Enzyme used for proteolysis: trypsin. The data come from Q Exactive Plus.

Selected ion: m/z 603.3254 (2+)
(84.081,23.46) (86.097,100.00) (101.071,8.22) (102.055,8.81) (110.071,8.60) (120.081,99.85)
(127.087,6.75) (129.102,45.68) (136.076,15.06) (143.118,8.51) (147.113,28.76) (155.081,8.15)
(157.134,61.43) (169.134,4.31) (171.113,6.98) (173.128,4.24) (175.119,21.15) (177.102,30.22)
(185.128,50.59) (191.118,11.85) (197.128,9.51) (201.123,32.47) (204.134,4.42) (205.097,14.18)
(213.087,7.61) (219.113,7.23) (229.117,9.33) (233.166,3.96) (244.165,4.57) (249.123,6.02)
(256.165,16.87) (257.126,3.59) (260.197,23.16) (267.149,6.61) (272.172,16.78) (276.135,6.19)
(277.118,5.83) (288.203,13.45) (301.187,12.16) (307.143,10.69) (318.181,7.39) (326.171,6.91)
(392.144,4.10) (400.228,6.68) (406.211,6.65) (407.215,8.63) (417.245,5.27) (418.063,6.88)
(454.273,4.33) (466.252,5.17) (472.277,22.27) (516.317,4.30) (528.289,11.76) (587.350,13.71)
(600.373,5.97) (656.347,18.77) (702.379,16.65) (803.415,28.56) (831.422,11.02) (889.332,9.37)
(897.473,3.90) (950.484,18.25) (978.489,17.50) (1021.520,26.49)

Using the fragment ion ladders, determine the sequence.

For precursor m/z 603.3254 and charge 2+: neutral mass 1204.636 Da.

y series, read from the C-terminus, starting from water plus a proton (19.018):
y1 175.119: +156.101 = R
y2 272.172: +97.053 = P
y3 400.228: +128.056 = Q
y4 528.289: +128.061 = Q
y5 656.347: +128.058 = Q
y6 803.415: +147.068 = F
y7 950.484: +147.069 = F
y8 1021.520: +71.036 = A
The gap from the last y ion to the whole peptide (MH+) is 184.12, which corresponds to a gap that fits A + L/I (order open)

b series from the N-terminal end, starting value H+ (1.007):
b2 185.128: +184.121 = a gap that fits A + L/I (order open)
b3 256.165: +71.037 = A

What the steps support is <184.121>AFFQQQPR; they leave the rest open.

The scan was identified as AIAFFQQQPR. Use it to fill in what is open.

AI weighs 184.121, for the gap of 184.121.
The peptide's calculated mass is 1204.635 Da.

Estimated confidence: 0.99
Matched peaks:
| m/z | ion |
|---|---|
| 86.097 | imm L/I |
| 101.071 | imm Q |
| 120.081 | imm F |
| 157.134 | a2 |
| 175.119 | y1 |
| 185.128 | b2 |
| 191.118 | int. AF-CO |
| 219.113 | int. AF |
| 256.165 | b3 |
| 257.126 | int. QQ |
| 272.172 | y2 |
| 276.135 | int. FQ |
| 400.228 | y3 |
| 528.289 | y4 |
| 656.347 | y5 |
| 803.415 | y6 |
| 950.484 | y7 |
| 1021.520 | y8 |
Another precursor seems to contribute: EVFEDAVEIR (2+, m/z 603.80): b2 229.117, y2 288.203, y3 417.245, y4 516.317, y5 587.350, y6 702.379, y7 831.422, y8 978.489